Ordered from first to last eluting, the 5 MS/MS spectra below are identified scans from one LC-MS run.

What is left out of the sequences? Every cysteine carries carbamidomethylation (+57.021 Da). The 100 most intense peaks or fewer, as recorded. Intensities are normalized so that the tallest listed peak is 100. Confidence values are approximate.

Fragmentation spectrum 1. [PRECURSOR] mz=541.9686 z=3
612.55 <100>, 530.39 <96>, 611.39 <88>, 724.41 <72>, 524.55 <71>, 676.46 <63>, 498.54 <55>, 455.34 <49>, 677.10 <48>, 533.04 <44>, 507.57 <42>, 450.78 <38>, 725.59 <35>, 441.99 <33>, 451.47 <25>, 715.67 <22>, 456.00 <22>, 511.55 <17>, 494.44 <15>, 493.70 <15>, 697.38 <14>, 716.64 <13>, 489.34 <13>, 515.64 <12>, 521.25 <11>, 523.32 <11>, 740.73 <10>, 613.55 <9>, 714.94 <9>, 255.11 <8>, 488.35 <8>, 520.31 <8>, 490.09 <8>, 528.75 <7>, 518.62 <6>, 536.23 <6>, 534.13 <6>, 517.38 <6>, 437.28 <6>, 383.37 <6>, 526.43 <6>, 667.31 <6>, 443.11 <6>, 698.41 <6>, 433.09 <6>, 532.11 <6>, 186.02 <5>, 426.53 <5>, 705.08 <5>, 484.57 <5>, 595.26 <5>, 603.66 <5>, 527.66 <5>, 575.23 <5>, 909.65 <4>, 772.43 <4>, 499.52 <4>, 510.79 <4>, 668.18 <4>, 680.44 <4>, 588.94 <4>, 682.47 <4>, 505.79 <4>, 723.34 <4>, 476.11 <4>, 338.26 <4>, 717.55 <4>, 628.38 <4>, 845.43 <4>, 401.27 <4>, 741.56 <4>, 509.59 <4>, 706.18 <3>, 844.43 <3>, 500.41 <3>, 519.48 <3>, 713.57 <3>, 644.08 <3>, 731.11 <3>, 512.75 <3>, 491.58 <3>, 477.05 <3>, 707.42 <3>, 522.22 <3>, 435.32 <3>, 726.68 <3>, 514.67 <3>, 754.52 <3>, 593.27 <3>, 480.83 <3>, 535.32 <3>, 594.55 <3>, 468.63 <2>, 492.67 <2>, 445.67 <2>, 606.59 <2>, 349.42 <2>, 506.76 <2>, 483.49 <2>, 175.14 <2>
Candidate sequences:
  GSKKGQEGKISSVYR [secure]
Mods: none
Neutral mass: 1622.884 Da
Annotated peaks: 338.26 y2 +YR | 524.55 y4 +SV | 611.39 y5 +S | 724.41 y6 +I | 909.65 y8 +GK | 455.34 y8++ | 612.55 y11++ +GQE | 676.46 y12++ +K | 740.73 y13++ +K | 494.44 y13+++ | 523.32 y14+++ +S | 715.67 b7 | 450.78 b9++ +GK | 507.57 b10++ +I | 441.99 b9-H2O++ | 498.54 b10-H2O++ | 716.64 b7 isotope

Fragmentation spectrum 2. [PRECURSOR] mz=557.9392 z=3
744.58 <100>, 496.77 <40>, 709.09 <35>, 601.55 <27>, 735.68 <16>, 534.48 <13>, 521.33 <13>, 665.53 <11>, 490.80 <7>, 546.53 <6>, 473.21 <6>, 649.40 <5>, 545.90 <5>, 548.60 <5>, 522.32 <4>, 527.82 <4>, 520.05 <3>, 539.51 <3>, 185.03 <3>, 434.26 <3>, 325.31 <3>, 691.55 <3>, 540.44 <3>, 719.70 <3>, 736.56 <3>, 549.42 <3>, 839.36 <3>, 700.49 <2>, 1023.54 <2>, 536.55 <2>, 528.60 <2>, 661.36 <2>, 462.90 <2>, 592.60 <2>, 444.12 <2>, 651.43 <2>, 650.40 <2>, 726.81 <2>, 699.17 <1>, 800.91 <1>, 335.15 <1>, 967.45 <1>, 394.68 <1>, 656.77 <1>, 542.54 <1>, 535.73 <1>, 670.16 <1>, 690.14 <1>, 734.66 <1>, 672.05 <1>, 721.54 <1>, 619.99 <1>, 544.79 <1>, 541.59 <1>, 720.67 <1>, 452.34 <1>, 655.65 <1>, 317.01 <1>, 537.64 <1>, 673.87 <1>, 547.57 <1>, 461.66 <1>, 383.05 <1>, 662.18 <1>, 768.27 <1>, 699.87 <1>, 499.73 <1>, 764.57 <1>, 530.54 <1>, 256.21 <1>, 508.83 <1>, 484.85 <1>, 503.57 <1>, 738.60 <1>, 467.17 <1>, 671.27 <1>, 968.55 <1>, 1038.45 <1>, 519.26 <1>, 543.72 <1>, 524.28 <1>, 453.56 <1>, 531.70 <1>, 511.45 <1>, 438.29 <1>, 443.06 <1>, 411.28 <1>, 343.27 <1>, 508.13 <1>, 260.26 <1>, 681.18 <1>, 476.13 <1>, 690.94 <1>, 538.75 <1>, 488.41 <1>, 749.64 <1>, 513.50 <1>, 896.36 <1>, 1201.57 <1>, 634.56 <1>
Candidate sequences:
  ALASKYNCDKSVCR [secure]
Mods: only the fixed ones
Neutral mass: 1670.796 Da
Annotated peaks: 434.26 y3 +VCR | 521.33 y4 +S | 649.40 y5 +K | 520.05 y8++ +NCD | 601.55 y9++ +Y | 665.53 y10++ +K | 709.09 y11++ +S | 473.21 y11+++ | 744.58 y12++ +A | 496.77 y12+++ | 534.48 y13+++ +L | 185.03 b2 +AL | 1023.54 b9 | 735.68 y12-H2O++ or y12-NH3++ | 522.32 y4 isotope | 650.40 y5 isotope

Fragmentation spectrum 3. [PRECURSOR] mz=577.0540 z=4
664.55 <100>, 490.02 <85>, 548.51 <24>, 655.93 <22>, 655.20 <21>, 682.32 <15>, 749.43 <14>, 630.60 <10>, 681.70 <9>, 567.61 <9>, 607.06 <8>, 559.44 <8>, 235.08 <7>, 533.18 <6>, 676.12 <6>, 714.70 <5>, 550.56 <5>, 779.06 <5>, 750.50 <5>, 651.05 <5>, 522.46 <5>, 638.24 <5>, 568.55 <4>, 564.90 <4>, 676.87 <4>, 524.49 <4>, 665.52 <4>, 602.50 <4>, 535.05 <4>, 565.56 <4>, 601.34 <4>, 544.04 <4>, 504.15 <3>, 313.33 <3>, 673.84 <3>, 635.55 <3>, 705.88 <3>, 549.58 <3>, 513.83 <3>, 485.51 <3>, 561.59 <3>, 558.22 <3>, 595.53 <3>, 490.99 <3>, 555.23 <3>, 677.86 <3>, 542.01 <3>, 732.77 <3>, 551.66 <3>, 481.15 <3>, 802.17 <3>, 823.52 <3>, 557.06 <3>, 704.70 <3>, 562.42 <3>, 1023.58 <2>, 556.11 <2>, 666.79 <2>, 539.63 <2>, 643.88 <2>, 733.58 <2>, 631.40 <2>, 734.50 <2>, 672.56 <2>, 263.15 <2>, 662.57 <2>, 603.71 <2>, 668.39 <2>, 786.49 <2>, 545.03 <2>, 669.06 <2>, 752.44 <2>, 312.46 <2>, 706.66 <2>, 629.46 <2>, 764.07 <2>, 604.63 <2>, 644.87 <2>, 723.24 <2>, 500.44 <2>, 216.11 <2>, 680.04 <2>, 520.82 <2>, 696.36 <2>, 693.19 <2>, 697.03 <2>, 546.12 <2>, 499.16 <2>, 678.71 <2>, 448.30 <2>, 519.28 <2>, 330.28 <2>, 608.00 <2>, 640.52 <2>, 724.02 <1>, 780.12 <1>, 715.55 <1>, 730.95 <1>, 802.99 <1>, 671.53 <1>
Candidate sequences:
  DFNQAKHEEIDTKNLYVIK [secure]
Mods: none
Neutral mass: 2304.187 Da
Annotated peaks: 522.46 y4 | 635.55 y5 +L | 749.43 y6 +N | 490.02 y8++ +TK | 681.70 y17+++ | 607.06 b10++ | 664.55 b11++ +D | 779.06 b13++ +TK | 1023.58 b17++ | 655.20 b11-H2O++ | 235.08 a2 | 750.50 y6 isotope

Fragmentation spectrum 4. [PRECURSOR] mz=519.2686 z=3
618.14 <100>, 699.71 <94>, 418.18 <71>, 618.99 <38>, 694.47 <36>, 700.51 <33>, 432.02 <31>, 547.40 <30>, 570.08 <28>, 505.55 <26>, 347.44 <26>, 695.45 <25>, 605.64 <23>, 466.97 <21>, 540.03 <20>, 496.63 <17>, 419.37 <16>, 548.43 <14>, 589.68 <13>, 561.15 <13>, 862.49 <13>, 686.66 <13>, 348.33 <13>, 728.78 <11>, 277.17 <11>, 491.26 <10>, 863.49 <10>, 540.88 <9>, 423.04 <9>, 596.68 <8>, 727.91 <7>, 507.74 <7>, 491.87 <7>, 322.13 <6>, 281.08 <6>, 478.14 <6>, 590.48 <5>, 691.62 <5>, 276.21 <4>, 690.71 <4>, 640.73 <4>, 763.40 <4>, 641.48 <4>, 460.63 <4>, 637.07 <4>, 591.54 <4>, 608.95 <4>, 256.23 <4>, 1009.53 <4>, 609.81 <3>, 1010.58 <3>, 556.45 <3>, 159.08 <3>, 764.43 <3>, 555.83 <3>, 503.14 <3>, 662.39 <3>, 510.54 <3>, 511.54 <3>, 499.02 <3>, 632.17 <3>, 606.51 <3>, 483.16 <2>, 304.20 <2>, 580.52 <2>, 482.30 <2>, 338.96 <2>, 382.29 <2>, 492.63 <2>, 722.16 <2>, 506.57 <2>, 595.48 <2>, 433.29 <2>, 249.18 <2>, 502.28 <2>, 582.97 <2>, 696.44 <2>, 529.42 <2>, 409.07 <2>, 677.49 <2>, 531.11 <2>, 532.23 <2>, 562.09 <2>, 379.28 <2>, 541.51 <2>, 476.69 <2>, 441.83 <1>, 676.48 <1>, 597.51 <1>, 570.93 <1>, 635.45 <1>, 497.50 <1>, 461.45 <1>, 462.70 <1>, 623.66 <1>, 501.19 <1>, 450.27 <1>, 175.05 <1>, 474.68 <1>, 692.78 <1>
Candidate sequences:
  TGYGVREVFEAATR [secure]
Mods: none
Neutral mass: 1554.784 Da
Annotated peaks: 276.21 y2 +TR | 347.44 y3 +A | 418.18 y4 +A | 547.40 y5 +E | 694.47 y6 +F | 540.03 y9++ +REV | 589.68 y10++ +V | 618.14 y11++ +G | 699.71 y12++ +Y | 466.97 y12+++ | 727.91 y13++ +G | 159.08 b2 +TG | 763.40 b7 | 382.29 b7++ | 862.49 b8 +V | 432.02 b8++ | 1009.53 b9 +F | 505.55 b9++ | 570.08 b10++ +E | 605.64 b11++ +A | 691.62 b13++ +AT | 304.20 b3-H2O | 423.04 b8-H2O++ | 496.63 b9-H2O++ | 561.15 b10-H2O++ | 419.37 y4 isotope | 548.43 y5 isotope

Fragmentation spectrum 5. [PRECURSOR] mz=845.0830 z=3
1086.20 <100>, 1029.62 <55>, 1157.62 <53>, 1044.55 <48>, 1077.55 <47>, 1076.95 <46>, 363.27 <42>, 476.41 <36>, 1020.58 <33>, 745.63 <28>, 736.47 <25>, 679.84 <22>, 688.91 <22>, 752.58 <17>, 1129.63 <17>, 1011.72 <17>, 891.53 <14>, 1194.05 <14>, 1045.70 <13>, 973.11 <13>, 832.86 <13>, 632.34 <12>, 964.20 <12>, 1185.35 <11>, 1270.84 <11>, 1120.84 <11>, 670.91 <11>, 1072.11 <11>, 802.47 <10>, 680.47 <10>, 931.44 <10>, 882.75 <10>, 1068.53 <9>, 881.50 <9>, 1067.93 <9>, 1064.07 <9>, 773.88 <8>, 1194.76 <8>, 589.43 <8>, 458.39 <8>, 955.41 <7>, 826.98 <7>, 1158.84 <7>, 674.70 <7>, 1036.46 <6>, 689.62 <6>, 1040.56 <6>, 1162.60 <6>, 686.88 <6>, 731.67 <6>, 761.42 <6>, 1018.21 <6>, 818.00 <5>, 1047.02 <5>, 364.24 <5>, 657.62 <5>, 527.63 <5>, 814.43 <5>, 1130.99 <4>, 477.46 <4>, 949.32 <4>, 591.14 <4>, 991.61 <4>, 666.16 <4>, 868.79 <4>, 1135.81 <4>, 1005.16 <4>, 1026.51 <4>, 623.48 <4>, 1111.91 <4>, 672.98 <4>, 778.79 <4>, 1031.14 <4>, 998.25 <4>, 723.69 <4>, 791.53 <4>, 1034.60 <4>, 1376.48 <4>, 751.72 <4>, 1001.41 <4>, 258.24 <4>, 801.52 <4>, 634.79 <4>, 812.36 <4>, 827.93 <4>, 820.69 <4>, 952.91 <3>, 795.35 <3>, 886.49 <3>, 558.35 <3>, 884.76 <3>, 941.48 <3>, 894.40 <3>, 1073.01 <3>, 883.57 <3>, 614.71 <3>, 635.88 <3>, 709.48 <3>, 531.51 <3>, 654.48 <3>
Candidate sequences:
  TDQKTVEECATIIYEYLISEK [secure]
Mods: only the fixed ones
Neutral mass: 2532.227 Da
Annotated peaks: 363.27 y3 +SEK | 476.41 y4 +I | 589.43 y5 +L | 752.58 y6 +Y | 881.50 y7 +E | 1044.55 y8 +Y | 1157.62 y9 +I | 1270.84 y10 +I | 1031.14 y17++ | 802.47 b7 | 1162.60 b10 +ECA | 632.34 b11++ +T | 688.91 b12++ +I | 745.63 b13++ +I | 826.98 b14++ +Y | 891.53 b15++ +E | 973.11 b16++ +Y | 1029.62 b17++ +L | 1086.20 b18++ +I | 1129.63 b19++ +S | 1194.05 b20++ +E | 258.24 y2-H2O | 458.39 y4-H2O | 679.84 b12-H2O++ | 736.47 b13-H2O++ | 882.75 b15-H2O++ | 964.20 b16-H2O++ | 1020.58 b17-H2O++ | 1120.84 b19-H2O++ | 1185.35 b20-H2O++ | 931.44 b8 or y15++ | 364.24 y3 isotope | 477.46 y4 isotope | 1045.70 y8 isotope

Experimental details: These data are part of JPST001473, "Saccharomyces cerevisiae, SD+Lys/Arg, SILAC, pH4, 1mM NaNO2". Organism of origin: Saccharomyces cerevisiae. Sample conditions: material: whole cells; medium: SD medium pH 4.0 with arginine and lysine; time: 1 h; extract: SDS-PAGE gel slice, trypsin digest; silac mix: light untreated control and heavy 1 mM NaNO2. enzyme=trypsin. Fragment spectra were generated by CID and measured on LTQ Orbitrap. Expect fragment mass errors of up to 0.5 m/z.